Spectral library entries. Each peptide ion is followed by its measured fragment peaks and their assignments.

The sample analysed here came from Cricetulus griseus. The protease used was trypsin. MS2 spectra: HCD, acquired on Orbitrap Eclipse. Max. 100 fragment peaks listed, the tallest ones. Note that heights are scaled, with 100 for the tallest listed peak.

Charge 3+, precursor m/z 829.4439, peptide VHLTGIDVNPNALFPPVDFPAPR
(176.096 1.4)
(184.108 4.3) internal NP-CO
(185.128 2.6) internal AL
(185.164 1.4)
(197.128 2.8) internal PV
(198.054 1.6)
(199.180 2.7)
(212.103 17.9) internal NP
(217.133 2.7) b4-H2O^2
(227.176 2.4)
(237.134 7.6) b2
(283.140 13.1) internal PNA
(294.180 1.7) internal PPV
(350.219 4.6) b3
(351.205 3.0)
(396.223 3.4) internal PNAL
(409.209 4.1) internal PPVD
(440.261 6.1) y4
(449.740 8.9) y8^2
(498.268 67.7) y9^2
(543.291 2.6) internal PNALF
(556.273 3.1) internal PPVDF
(558.292 4.4)
(566.313 2.0)
(566.798 7.9)
(571.800 3.2) y10^2
(572.296 4.4) b11-NH3^2
(580.805 5.4) b11^2
(581.304 7.4) b11^2 13C
(587.329 23.4) y5
(589.323 2.4)
(602.326 2.1)
(602.829 2.3)
(607.318 2.6) b12-H2O^2
(607.814 6.6) b12-NH3^2
(616.325 25.9) b12^2
(616.823 28.0) b12^2 13C
(621.372 4.3) b6
(623.308 1.8)
(639.843 1.8)
(650.864 2.2)
(664.347 1.9) b13-NH3^2
(671.338 2.2)
(672.867 2.2) b13^2
(673.363 3.2) b13^2 13C
(674.509 1.8)
(687.804 1.9)
(690.355 2.0)
(697.359 3.2)
(702.356 4.6) y6
(707.330 2.0)
(736.396 10.7) b7
(791.394 3.6)
(801.415 2.2) y7
(821.411 2.4)
(835.467 9.5) b8
(898.472 20.7) y8
(921.517 2.5) a9
(932.484 3.7) b9-NH3
(933.465 2.2) y17^2
(949.506 26.8) b9
(961.479 1.9)
(978.505 4.3) y9-NH3
(995.261 3.2)
(995.527 100.0) y9
(995.797 2.3)
(1002.515 2.0)
(1018.524 2.3) y19^2
(1030.521 2.3)
(1062.542 2.1)
(1075.511 3.8)
(1131.554 2.2)
(1132.054 4.6)
(1132.531 8.3)
(1142.593 19.5) y10
(1143.598 20.9) y10 13C
(1160.592 3.0) b11
(1214.616 2.2) b12-NH3
(1231.643 10.7) b12
(1232.627 8.8)
(1245.612 2.0)
(1255.684 5.4) y11
(1256.688 7.7) y11 13C
(1327.710 4.9) b13-NH3
(1344.713 6.4) b13
(1345.720 9.9) b13 13C
(1474.742 2.6) b14-NH3
(1475.750 3.4) b14-NH3 13C
(1491.808 7.9) b14
(1492.795 14.1)
(2338.234 2.6)
Assignment confidence: almost certain, 99%